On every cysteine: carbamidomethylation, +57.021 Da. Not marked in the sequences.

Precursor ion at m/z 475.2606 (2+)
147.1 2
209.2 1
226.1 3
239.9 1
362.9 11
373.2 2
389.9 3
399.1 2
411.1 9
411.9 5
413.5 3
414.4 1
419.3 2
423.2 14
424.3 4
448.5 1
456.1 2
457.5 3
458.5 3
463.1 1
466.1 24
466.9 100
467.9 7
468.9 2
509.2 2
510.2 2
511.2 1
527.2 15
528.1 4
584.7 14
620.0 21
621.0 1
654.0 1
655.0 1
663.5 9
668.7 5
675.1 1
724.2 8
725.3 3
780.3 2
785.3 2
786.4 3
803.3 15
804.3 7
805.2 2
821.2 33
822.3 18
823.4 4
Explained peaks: y1 +K at 147.1 | y3 +YL at 423.2 | y5 +WD at 724.2 | y5²⁺ at 362.9 | y6 +P at 821.2 | y6²⁺ at 411.1 | b2 +KP at 226.1 | b4 +WD at 527.2 | b6 +YL at 803.3 | b4-NH3 at 510.2 | b6-H2O at 785.3 | b6-NH3 at 786.4 | precursor-H2O²⁺ at 466.1 | y3 iso1 at 424.3 | b4 iso1 at 528.1 | y5 iso1 at 725.3 | y6 iso1 at 822.3
First choice: KPWDYLK
How sure: 95%
Alternative assignments: none
Calculated mass: 948.5069 Da
Mass error: -0.3 ppm
Share of listed intensity explained: 45%
Cleavages seen: 4 of 6
Measured neutral mass: 948.507 Da
Order taken from the database: W3-D4, Y5-L6

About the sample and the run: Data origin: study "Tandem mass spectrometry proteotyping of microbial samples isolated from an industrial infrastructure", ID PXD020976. The proteins had been digested by trypsin. Acquisition instrument: LTQ Orbitrap. The fragment scans are low resolution (about ±0.5 m/z).